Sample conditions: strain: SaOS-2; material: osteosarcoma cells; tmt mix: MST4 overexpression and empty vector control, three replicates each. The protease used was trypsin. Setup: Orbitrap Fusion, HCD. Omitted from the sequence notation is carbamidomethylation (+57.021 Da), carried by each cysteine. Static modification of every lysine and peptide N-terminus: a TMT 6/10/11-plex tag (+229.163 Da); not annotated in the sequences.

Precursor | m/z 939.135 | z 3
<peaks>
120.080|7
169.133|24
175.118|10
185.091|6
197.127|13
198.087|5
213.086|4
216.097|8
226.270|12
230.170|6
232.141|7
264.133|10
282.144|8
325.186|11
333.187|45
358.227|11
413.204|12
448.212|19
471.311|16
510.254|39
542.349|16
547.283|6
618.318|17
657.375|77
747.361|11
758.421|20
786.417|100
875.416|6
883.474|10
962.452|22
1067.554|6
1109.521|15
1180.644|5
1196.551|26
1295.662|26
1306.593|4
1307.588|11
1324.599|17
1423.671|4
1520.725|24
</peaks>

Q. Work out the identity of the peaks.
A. {"786.42": "b(6)+", "657.38": "b(5)+", "333.19": "y(3)+", "510.25": "int PPSLD", "1196.55": "y(11)+", "1295.66": "b(11)+", "169.13": "int PV-CO", "1520.73": "y(14)+", "962.45": "y(9)+", "758.42": "a(6)+", "448.21": "y(4)+", "618.32": "y(6)+", "1324.60": "y(12)+", "471.31": "b(3)+", "542.35": "b(4)+", "1109.52": "y(10)+", "197.13": "int PV", "413.20": "int PSLD", "325.19": "int PVQ", "747.36": "y(7)+", "358.23": "b(2)+", "1307.59": "y(12)-NH3+", "264.13": "int PPS-H2O", "883.47": "b(7)+", "175.12": "y(1)+", "216.10": "y(4)-NH3++", "282.14": "int PPS", "120.08": "immonium F", "232.14": "y(2)+", "185.09": "int PS", "230.17": "whole tag", "875.42": "y(8)+", "547.28": "y(5)+", "1067.55": "b(9)+", "1180.64": "b(10)+", "1423.67": "y(13)+", "213.09": "int DP", "1306.59": "y(12)-H2O+"}

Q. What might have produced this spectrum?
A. GALADEPPSLDPVQSFSQEAVDTGR, probability 99%

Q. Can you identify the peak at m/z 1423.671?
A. Peak m/z 1423.671 -> y(13)+: the last 13 residues (VQSFSQEAVDTGR), charge 1+.

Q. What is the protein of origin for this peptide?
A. Chondroitin sulfate proteoglycan 4 (CSPG4, Q6UVK1), residues 1293 to 1317.

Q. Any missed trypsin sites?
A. None were missed.

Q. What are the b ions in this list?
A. b2, b3, b4, b5, b6, b7, b9, b10 and b11.